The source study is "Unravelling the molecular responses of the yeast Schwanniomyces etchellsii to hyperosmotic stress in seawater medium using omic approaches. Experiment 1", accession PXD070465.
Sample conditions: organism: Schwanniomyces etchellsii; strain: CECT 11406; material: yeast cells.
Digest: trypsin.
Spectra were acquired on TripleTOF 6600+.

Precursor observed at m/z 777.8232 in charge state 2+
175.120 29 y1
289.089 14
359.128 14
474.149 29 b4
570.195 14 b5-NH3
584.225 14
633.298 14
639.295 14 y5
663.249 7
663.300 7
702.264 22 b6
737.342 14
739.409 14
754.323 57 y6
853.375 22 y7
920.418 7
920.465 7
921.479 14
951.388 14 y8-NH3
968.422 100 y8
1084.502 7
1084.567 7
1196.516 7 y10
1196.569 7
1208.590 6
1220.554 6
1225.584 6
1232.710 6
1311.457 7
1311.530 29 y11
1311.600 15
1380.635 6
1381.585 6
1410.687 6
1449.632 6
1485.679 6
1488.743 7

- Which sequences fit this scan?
  - DQDDLDVDDFMAR [high, 99%]